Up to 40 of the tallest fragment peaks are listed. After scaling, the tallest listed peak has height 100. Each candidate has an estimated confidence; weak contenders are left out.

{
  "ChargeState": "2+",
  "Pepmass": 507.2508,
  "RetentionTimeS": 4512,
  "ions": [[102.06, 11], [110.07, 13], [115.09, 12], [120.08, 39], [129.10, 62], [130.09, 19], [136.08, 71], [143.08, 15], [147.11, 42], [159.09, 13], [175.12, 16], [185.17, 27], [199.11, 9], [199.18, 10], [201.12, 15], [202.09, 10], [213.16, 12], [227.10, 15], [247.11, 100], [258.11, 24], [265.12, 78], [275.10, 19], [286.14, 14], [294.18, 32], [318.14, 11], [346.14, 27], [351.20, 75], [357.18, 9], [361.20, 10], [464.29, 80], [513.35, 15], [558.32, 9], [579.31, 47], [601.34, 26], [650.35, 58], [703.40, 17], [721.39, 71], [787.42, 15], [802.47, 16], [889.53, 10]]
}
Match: EYAADIGFK (very strong)
Modified residues: none
Calculated monoisotopic mass: 1012.4866 Da
Mass error: +0.5 ppm
Intensity explained: 69%
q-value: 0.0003
From protein: Small ribosomal subunit protein uS14 (DPMN_088642, A0A9D4KWK6)
Protein positions: 45-53
Measured neutral mass: 1012.487 Da
Explained peaks:
- 147.11: y1+
- 294.18: y2+
- 351.20: y3+
- 464.29: y4+
- 579.31: y5+
- 650.35: y6+
- 721.39: y7+
- 361.20: y7++
- 129.10: y1-H2O+
- 130.09: y1-NH3+
- 275.10: b2-H2O+
- 346.14: b3-H2O+
- 102.06: a1+
- 265.12: a2+
- 115.09: internal-AA-CO
- 143.08: internal-AA
- 258.11: internal-AAD
- 286.14: internal-DIG
- 357.18: internal-ADIG
- 120.08: F immonium
- 136.08: Y immonium

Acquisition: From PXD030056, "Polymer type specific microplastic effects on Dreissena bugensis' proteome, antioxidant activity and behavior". This one is from Dreissena rostriformis bugensis. Recorded for this sample: material: digestive gland. Peptides were produced with trypsin as the protease. Spectra from Q Exactive HF-X.